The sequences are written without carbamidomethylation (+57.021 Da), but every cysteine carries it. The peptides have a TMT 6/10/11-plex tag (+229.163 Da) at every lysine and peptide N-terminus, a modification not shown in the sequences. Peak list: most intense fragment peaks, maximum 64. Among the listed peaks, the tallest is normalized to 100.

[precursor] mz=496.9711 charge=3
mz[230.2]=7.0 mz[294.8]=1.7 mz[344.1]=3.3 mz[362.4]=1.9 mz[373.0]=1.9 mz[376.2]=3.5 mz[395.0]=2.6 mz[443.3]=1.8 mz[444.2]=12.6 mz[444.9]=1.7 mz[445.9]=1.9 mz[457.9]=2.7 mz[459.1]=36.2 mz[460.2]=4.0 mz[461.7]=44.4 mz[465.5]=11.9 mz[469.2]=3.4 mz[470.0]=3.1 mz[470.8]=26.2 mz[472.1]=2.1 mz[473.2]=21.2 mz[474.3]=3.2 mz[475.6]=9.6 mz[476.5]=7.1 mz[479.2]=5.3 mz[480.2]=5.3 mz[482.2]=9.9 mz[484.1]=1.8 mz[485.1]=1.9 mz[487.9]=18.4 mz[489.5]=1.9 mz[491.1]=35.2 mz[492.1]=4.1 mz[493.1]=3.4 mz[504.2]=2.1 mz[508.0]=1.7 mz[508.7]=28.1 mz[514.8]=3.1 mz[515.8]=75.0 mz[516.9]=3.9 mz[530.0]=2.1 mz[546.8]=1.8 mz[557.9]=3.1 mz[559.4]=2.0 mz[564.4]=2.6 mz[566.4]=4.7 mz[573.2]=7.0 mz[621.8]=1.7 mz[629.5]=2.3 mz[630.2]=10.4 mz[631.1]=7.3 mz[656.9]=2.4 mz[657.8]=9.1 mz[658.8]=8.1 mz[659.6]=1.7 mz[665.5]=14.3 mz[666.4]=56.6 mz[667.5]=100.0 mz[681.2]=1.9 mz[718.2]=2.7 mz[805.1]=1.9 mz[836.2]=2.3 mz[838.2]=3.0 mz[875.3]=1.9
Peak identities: 376.2 is y1, 473.2 is y2, 480.2 is y4^2+, 515.8 is y5^2+, 344.1 is b1, 459.1 is b2, 444.2 is b4^2+, 508.7 is b5^2+, 491.1 is precursor-18^3+, 460.2 is b2 isotope, 474.3 is y2 isotope
Putative IDs:
* NDAKEPK [high]
PTMs: only the fixed ones
Elemental formula: C57[13C]12H116N13[15N]3O19
Error: -0.1 ppm
Matched intensity: 34%
Backbone bonds with an ion: 6 of 6
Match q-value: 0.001
Order not fixed by the main ion series: none

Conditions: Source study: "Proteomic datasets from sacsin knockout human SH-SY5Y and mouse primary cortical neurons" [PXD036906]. Species: Mus musculus. Cleavage enzyme: trypsin. Fragmentation | CID. Fragments were measured at unit resolution, so match them within 0.5 m/z.